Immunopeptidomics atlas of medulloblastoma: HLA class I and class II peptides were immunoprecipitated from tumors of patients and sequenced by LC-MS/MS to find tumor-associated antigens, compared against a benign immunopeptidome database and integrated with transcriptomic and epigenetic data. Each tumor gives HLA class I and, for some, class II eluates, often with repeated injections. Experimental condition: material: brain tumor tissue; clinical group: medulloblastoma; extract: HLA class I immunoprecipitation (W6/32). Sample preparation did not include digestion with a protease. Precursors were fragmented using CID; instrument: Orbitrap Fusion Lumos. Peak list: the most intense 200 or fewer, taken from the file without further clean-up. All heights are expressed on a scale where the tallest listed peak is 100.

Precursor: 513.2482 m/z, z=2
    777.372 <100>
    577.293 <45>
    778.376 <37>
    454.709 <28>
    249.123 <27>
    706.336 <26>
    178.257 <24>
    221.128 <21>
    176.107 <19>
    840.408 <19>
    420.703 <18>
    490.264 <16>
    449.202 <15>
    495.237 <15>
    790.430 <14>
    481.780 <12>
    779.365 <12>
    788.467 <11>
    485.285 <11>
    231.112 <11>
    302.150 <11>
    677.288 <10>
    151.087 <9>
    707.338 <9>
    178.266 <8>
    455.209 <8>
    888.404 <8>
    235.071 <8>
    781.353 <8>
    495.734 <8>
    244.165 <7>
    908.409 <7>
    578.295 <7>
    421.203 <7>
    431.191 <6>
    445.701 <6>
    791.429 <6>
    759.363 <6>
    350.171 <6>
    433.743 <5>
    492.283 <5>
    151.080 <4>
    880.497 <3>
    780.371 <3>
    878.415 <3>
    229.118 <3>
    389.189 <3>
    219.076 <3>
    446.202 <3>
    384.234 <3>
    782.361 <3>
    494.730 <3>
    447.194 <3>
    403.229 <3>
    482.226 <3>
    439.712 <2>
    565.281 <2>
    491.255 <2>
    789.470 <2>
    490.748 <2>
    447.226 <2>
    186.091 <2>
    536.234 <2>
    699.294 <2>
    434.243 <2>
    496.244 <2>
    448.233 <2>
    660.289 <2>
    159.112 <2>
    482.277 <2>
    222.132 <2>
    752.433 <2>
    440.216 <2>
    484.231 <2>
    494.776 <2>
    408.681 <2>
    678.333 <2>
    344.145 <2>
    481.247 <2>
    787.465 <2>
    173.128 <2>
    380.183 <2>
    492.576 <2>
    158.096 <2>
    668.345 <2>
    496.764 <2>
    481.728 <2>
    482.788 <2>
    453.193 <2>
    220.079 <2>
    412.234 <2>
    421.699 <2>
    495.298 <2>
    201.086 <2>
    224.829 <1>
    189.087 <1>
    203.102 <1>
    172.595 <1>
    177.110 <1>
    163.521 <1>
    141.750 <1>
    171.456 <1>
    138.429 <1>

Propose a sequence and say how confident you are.
FTAESSREV, 99%

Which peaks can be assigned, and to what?
  201.086 internal-AE
  221.128 a2+
  222.132 a2+ iso1
  229.118 y2-H2O+
  231.112 b2-H2O+
  249.123 b2+
  302.150 b3-H2O+
  380.183 y7-H2O++
  389.189 y7++
  403.229 y3+
  431.191 b4-H2O+
  439.712 y8++
  440.216 y8++ iso1
  445.701 b8-H2O++
  446.202 b8-H2O++ iso1
  449.202 b4+
  454.709 b8++
  455.209 b8++ iso1
  490.264 y4+
  536.234 b5+
  577.293 y5+
  578.295 y5+ iso1
  706.336 y6+
  707.338 y6+ iso1
  759.363 y7-H2O+
  777.372 y7+
  778.376 y7+ iso1
  779.365 b7+
  780.371 b7+ iso1
  878.415 y8+
  908.409 b8+

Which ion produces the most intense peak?
At m/z 777.372 the ion is y7+, which denotes the last 7 residues (AESSREV), charge 1+.

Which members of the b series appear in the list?
b2, b4, b5, b7 and b8.